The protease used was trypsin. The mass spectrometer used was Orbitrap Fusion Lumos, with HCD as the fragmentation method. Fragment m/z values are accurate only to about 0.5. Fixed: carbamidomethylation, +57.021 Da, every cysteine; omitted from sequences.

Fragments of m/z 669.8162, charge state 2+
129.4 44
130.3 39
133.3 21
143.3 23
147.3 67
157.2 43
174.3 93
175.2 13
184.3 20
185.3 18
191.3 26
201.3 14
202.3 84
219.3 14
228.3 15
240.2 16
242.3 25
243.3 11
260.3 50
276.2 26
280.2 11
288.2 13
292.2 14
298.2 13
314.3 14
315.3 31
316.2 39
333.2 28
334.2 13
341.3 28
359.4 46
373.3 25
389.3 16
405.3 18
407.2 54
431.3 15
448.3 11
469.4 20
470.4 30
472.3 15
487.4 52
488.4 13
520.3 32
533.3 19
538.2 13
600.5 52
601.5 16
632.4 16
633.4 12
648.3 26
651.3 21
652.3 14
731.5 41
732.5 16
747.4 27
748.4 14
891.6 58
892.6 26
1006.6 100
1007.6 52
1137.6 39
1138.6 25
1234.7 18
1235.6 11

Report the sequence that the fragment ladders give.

The precursor at m/z 669.8162, charge 2+, has a neutral mass of 1337.618 Da.

y series, C-terminal end first, starting from the mass of water plus a proton (19.018):
y1 147.3: +128.3 = K/Q
y2 260.3: +113.0 = L/I
y3 359.4: +99.1 = V
y4 487.4: +128.0 = K/Q
y5 600.5: +113.1 = L/I
y6 731.5: +131.0 = M
y7 891.6: +160.1 = C(+57.02)
y8 1006.6: +115.0 = D
y9 1137.6: +131.0 = M
From the final y ion to the full peptide (MH+): 201.0 = tentatively N + S, order unknown

b series, read from the N-terminus, beginning at a proton (1.007):
b2 202.3: +201.3 = tentatively N + S, order unknown
b3 333.2: +130.9 = M
b4 448.3: +115.1 = D

The steps fix [201.3 Da]MDCML(K/Q)VL(K/Q), where a mass stands for residues that they leave open. Mass does not tell L from I, so L stands for either.

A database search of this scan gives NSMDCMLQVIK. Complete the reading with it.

Gap 201.3 -> NS (201.075)
The whole peptide comes to 1337.614 Da, against 1337.618 measured.

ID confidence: near certain
Labelled peaks:
1006.6  y8+
174.3  a2+
202.3  b2+
147.3  y1+
891.6  y7+
1007.6  y8+ isotope
487.4  y4+
600.5  y5+
260.3  y2+
359.4  y3+
731.5  y6+
316.2  b3-NH3+
1137.6  y9+
315.3  b3-H2O+
470.4  y4-NH3+
333.2  b3+
341.3  y3-H2O+
892.6  y7+ isotope
1138.6  y9+ isotope
242.3  y2-H2O+
184.3  b2-H2O+
469.4  y4-H2O+
732.5  y6+ isotope
601.5  y5+ isotope
431.3  b4-NH3+
488.4  y4+ isotope
448.3  b4+